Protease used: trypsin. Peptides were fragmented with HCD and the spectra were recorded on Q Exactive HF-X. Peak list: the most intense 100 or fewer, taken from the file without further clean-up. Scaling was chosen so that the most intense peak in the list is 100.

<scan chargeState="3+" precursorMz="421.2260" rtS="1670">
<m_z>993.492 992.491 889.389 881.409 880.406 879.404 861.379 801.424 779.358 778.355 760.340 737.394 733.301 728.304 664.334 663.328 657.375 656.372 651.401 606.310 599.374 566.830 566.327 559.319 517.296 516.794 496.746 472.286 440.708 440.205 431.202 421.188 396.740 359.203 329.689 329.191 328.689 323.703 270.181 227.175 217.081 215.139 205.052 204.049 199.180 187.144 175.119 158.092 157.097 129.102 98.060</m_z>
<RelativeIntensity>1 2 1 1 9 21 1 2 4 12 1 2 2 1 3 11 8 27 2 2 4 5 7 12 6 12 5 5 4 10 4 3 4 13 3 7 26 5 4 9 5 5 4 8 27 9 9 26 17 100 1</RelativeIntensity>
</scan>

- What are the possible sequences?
  GVLLTDGSEKDK (secure)

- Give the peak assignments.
  * 129.102 = a2
* 199.180 = internal LL-CO
* 879.404 = y8
* 157.097 = b2
* 778.355 = y7
* 663.328 = y6
* 440.205 = y8²⁺
* 187.144 = internal LT-CO
* 227.175 = internal LL
* 880.406 = y8 13C
* 215.139 = internal LT
* 217.081 = internal TD
* 496.746 = y9²⁺
* 270.181 = b3
* 779.358 = y7 13C
* 440.708 = y8²⁺ 13C
* 431.202 = y8-H2O²⁺
* 664.334 = y6 13C
* 606.310 = y5
* 992.491 = y9
* 881.409 = y8 13C2
* 760.340 = y7-H2O
* 993.492 = y9 13C

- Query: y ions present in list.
  y5, y6, y7, y8 and y9.

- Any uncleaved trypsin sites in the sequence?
  n = 1; after K10.